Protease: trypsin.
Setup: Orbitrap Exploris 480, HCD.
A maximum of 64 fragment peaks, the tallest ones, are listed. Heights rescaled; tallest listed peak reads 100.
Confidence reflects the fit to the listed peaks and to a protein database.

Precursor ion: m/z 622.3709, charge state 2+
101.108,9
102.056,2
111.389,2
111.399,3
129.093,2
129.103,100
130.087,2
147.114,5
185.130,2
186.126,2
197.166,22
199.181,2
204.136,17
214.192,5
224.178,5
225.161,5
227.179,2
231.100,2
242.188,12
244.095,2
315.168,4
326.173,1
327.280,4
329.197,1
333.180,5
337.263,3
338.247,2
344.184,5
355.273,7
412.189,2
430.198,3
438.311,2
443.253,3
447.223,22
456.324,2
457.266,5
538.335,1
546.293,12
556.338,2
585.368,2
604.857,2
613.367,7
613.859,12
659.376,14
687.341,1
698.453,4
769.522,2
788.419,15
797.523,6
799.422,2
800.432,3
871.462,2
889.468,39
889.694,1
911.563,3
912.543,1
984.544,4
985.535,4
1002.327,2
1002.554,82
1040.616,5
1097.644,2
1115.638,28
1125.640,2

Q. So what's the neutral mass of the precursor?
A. Taking the proton mass 1.00728 off the m/z and then multiplying by 2 gives 1242.727 Da.

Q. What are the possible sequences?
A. KILTELVNEGK - 99%

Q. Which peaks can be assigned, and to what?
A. 129.10 y(1)-18, 1002.55 y(9), 889.47 y(8), 1115.64 y(10), 447.22 y(4), 204.14 y(2), 788.42 y(7), 659.38 y(6), 613.86 precursor-17^2+, 242.19 b(2), 546.29 y(5), 101.11 a(1), 613.37 precursor-18^2+, 355.27 b(3), 797.52 b(7), 457.27 int. ILTE, 1040.62 b(9), 225.16 b(2)-17, 214.19 a(2), 224.18 b(2)-18, 147.11 y(1), 333.18 y(3), 344.18 int. LTE, 698.45 b(6), 315.17 y(3)-18, 327.28 a(3), 985.54 y(9)-17, 984.54 y(9)-18, 430.20 y(4)-17, 337.26 b(3)-18, 911.56 b(8), 443.25 int. TELV, 186.13 y(2)-18, 338.25 b(3)-17, 130.09 y(1)-17, 585.37 b(5), 871.46 y(8)-18, 244.10 int. NE, 438.31 b(4)-18, 102.06 Imm-E, 456.32 b(4), 227.18 int. IL, 199.18 int. IL-28, 231.10 int. TE, 769.52 a(7), 326.17 int. LTE-18